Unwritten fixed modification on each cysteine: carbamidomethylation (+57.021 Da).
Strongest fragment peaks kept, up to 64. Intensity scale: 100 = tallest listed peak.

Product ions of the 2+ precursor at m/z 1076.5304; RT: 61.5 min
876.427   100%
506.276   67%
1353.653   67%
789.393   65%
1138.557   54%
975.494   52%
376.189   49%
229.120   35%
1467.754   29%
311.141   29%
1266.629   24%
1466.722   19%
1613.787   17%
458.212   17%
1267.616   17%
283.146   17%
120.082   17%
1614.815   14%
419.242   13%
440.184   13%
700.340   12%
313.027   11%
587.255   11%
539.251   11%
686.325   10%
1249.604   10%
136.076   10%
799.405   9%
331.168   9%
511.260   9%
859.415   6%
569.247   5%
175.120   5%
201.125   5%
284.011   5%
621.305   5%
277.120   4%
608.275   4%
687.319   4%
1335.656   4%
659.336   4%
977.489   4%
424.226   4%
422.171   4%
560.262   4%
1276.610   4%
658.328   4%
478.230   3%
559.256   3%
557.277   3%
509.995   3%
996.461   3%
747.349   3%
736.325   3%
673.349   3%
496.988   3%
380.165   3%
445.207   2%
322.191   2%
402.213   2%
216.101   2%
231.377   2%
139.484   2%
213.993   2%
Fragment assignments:
y_1 +R: 175.120
y_2 +F: 322.191
y_3 +P: 419.242
y_4 +S: 506.276
y_5 +D: 621.305
y_7 +PA: 789.393
y_8 +S: 876.427
y_9 +V: 975.494
y_10 +Y: 1138.557
y_11 +Q: 1266.629
y_12 +S: 1353.653
y_13 +L: 1466.722
y_14 +F: 1613.787
b_2 +VE: 229.120
b_3 +F: 376.189
b_4 +Y: 539.251
b_5 +F: 686.325
b_6 +L: 799.405
y_3-NH3: 402.213
y_11-NH3: 1249.604
y_12-H2O: 1335.656
a_2: 201.125
a_4: 511.260
a_5: 658.328
internal-SQ: 216.101
internal-EF: 277.120
internal-FY-CO: 283.146
internal-FY: 311.141
internal-EFY-H2O: 422.171
internal-YFL: 424.226
internal-EFY: 440.184
internal-FYF: 458.212
internal-SQYV: 478.230
internal-EFYF: 587.255
immonium F: 120.082
immonium Y: 136.076
Candidates:
  VEFYFLSQYVSPADSPFR	99%
Modifications: none
Elemental formula: C103H142N22O29
Calculated monoisotopic mass: 2151.0313 Da
Error: +6.9 ppm
Explained intensity: 82%
Bond coverage: 15 of 17
Protein: Transferrin receptor protein 2 (TFR2, Q9UP52)
Protein positions: 713-730
Residues the ladder does not order: V1-E2, P12-A13

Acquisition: Sample origin: Homo sapiens. Peptides were generated by digestion with trypsin. Fragmentation: HCD.